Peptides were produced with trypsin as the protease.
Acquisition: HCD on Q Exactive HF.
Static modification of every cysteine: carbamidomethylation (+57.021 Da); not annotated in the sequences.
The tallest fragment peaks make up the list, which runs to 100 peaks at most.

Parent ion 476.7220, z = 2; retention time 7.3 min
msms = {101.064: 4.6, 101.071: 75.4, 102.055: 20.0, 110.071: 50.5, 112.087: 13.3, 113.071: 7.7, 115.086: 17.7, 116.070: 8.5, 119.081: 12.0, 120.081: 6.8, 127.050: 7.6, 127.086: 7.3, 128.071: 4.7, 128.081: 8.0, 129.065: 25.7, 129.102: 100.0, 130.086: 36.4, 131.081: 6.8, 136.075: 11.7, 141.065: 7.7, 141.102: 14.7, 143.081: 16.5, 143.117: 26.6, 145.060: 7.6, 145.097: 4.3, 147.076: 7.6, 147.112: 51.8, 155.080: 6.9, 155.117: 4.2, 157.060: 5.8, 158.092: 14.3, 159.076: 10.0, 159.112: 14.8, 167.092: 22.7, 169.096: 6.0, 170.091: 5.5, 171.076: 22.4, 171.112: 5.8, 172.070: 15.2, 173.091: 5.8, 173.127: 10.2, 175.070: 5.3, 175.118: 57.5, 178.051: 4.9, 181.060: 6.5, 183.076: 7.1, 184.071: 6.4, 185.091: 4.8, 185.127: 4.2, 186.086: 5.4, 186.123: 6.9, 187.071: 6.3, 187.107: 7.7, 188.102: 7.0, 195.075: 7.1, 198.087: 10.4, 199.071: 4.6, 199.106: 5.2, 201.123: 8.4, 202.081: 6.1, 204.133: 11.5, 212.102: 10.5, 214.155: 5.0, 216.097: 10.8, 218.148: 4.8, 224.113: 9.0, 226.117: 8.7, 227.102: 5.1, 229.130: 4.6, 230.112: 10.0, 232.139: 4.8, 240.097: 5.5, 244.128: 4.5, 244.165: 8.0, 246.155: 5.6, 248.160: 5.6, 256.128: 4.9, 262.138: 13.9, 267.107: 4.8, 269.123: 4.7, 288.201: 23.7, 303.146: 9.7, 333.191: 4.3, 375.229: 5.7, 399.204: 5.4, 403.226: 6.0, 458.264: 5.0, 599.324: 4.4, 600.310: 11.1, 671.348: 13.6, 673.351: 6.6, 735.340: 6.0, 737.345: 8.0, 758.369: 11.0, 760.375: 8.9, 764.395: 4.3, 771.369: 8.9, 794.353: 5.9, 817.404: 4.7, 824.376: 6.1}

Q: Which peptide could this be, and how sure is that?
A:
  AGSSQM[Oxidation]LDK [0.99]

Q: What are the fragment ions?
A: 147.112 y1, 262.138 y2, 737.345 y6, 824.376 y7, 129.065 b2, 216.097 b3, 129.102 y1-H2O, 130.086 y1-NH3, 244.128 y2-H2O, 673.351 y6-CH4SO, 760.375 y7-CH4SO, 817.404 y8-CH4SO, 198.087 b3-H2O, 101.071 a2, 188.102 a3

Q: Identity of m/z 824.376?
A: What appears at m/z 824.376 is y7, namely the last 7 residues (SSQMLDK), charge 1+.

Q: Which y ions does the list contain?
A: y1, y2, y6 and y7.